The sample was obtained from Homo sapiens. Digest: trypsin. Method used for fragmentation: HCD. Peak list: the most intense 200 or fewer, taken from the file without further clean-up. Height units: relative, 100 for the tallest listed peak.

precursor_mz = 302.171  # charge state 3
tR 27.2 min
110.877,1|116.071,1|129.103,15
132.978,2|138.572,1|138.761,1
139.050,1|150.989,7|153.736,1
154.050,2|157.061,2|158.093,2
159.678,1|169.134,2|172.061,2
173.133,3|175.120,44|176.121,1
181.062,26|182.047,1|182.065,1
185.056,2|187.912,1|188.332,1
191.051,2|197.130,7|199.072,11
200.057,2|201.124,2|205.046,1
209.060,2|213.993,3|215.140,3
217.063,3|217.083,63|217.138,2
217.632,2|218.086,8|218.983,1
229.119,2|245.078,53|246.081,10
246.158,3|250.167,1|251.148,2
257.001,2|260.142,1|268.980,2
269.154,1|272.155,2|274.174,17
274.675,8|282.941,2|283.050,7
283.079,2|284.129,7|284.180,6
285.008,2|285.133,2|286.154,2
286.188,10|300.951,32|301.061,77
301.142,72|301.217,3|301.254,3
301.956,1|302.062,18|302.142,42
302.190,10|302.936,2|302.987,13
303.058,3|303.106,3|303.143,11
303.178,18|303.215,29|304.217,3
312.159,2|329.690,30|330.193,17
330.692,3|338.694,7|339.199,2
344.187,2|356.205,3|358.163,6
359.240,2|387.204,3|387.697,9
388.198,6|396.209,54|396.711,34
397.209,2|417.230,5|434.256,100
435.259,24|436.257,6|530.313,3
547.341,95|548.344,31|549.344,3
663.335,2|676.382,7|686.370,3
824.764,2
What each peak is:
  158.093 y1-NH3
  175.120 y1
  176.121 y1 isotope
  201.124 a2
  217.083 int DE-CO
  217.632 y3^2+
  218.086 int DE-CO isotope
  229.119 b2
  245.078 int DE
  246.081 int DE isotope
  260.142 int MK
  274.174 y4^2+
  274.675 y4^2+ isotope
  286.188 y2-NH3
  329.690 y5-H2O^2+
  330.193 y5-H2O^2+ isotope
  330.692 y5-H2O^2+ 2nd isotope
  338.694 y5^2+
  339.199 y5^2+ isotope
  358.163 b3
  387.204 y6-H2O^2+
  387.697 y6-NH3^2+
  388.198 y6-NH3^2+ isotope
  396.209 y6^2+
  396.711 y6^2+ isotope
  397.209 y6^2+ 2nd isotope
  417.230 y3-NH3
  434.256 y3
  435.259 y3 isotope
  530.313 y4-NH3
  547.341 y4
  548.344 y4 isotope
  549.344 y4 2nd isotope
  676.382 y5
Best hit: IDEIMKR
Certainty: 99%
Other contenders: none found
PTMs: none; Chemical formula: C38H69N11O12S; Calculated monoisotopic mass: 903.4848 Da; Share of listed intensity explained: 56%; Bonds covered: 5 of 6; Protein's organism: Homo sapiens; Precursor neutral mass: 903.491 Da